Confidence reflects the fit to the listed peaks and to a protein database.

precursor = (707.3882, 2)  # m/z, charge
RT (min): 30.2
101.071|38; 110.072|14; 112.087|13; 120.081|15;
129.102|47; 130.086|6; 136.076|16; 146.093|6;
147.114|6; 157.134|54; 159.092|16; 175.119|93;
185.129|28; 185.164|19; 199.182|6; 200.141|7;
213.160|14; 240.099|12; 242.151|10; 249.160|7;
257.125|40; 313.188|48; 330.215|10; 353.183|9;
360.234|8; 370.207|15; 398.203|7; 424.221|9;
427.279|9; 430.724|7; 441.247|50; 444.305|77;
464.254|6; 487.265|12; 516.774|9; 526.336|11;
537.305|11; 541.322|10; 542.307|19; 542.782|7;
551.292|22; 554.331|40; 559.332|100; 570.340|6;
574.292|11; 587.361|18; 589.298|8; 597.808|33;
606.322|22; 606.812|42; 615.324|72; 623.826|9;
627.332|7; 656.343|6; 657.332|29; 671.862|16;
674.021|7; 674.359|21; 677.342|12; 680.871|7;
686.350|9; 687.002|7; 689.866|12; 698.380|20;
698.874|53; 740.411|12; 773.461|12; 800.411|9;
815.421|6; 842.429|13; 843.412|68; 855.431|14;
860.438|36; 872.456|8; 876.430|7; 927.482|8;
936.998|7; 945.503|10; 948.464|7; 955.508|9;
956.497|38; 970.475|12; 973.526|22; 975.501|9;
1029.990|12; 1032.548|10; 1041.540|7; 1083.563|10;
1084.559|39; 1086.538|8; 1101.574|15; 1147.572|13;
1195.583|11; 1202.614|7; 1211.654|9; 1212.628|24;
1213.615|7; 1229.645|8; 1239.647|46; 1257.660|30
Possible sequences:
#1 AIQQLWDDIRR | high, 99%
Molecular formula: C62H100N20O18 | Calculated monoisotopic mass: 1412.7524 Da | Precursor error: +6.6 ppm | Share of listed intensity explained: 69% | Bonds covered: 9 of 10 | From protein: Methyl-coenzyme M reductase subunit alpha (mcrA, Q6LWZ5) | Specificity: one end was not made by the enzyme | Order not fixed by the main ion series: I9-R10
Fragment matches:
| m/z | ion |
|---|---|
| 101.071 | imm Q |
| 112.087 | imm R-NH3 |
| 157.134 | a_2 |
| 159.092 | imm W |
| 175.119 | y_1 |
| 185.129 | b_2 |
| 242.151 | internal IQ |
| 257.125 | internal QQ |
| 313.188 | b_3 |
| 370.207 | internal IQQ |
| 424.221 | b_4-NH3 |
| 427.279 | y_3-NH3 |
| 430.724 | y_6^2 |
| 441.247 | b_4 |
| 444.305 | y_3 |
| 487.265 | y_7^2 |
| 526.336 | a_5 |
| 537.305 | b_5-NH3 |
| 541.322 | y_4-H2O |
| 542.307 | y_4-NH3 |
| 542.782 | y_8-NH3^2 |
| 551.292 | y_8^2 |
| 554.331 | b_5 |
| 559.332 | y_4 |
| 606.322 | y_9-H2O^2 |
| 606.812 | y_9-NH3^2 |
| 615.324 | y_9^2 |
| 656.343 | y_5-H2O |
| 657.332 | y_5-NH3 |
| 671.862 | y_10^2 |
| 674.359 | y_5 |
| 698.380 | parent-H2O^2 |
| 698.874 | parent-NH3^2 |
| 740.411 | b_6 |
| 842.429 | y_6-H2O |
| 843.412 | y_6-NH3 |
| 855.431 | b_7 |
| 860.438 | y_6 |
| 955.508 | y_7-H2O |
| 956.497 | y_7-NH3 |
| 973.526 | y_7 |
| 1084.559 | y_8-NH3 |
| 1101.574 | y_8 |
| 1211.654 | a_10 |
| 1229.645 | y_9 |
| 1239.647 | b_10 |

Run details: Species in the dataset: Nitratidesulfovibrio vulgaris str. Hildenborough and Methanococcus maripaludis S2. Conditions of this sample: treatment: monoculture; material: whole cells; medium: CCMA medium, anaerobic, 37 °C; time: stationary phase. The proteins were cleaved with trypsin. Mass spectrometer: Orbitrap Exploris 480. Fragmentation method: HCD.